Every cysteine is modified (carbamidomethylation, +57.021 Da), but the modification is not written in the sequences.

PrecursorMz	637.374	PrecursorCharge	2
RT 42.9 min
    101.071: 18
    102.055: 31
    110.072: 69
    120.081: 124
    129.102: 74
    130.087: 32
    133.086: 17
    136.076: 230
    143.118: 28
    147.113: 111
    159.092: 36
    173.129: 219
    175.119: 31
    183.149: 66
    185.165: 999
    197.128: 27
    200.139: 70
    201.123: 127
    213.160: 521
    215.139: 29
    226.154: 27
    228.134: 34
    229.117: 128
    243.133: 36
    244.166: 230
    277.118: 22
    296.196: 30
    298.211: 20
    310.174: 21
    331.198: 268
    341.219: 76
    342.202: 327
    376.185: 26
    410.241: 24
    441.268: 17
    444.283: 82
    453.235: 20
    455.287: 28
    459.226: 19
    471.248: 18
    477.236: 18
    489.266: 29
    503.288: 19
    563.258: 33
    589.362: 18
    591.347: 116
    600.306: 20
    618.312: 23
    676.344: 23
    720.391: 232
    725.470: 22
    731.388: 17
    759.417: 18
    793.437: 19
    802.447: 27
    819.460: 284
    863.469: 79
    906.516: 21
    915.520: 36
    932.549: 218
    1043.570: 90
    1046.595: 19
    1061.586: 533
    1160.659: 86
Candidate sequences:
- IVELVEFISPK [almost certain, 99%]
PTMs: none; Calculated mass: 1272.7329 Da; Source protein: Peptide-N(4)-(N-acetyl-beta-glucosaminyl)asparagine amidase (NGLY1, Q96IV0); Neutral mass: 1272.733 Da; Order not shown by the fragments: none
Interpreted peaks: 102.055 -> immonium E, 120.081 -> immonium F, 129.102 -> y1-H2O, 130.087 -> y1-NH3, 147.113 -> y1, 173.129 -> internal IS-CO, 185.165 -> a2, 201.123 -> internal IS, 213.160 -> b2, 215.139 -> internal EL-CO, 226.154 -> y2-H2O, 229.117 -> internal VE, 243.133 -> internal EL, 244.166 -> y2, 277.118 -> internal EF, 331.198 -> y3, 342.202 -> b3, 376.185 -> internal VEF, 441.268 -> internal VELV, 444.283 -> y4, 455.287 -> b4, 471.248 -> internal ELVE, 477.236 -> internal EFIS, 591.347 -> y5, 720.391 -> y6, 819.460 -> y7, 915.520 -> y8-NH3, 932.549 -> y8, 1043.570 -> y9-H2O, 1061.586 -> y9, 1160.659 -> y10

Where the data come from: The sample was prepared from Homo sapiens. Conditions of this sample: run type: fraction series; strain: Hep3B; material: cells; health: hepatocellular carcinoma; method: Q Exactive, data-dependent LC-MS/MS; fraction: fraction 17. Peptide fragmentation: HCD.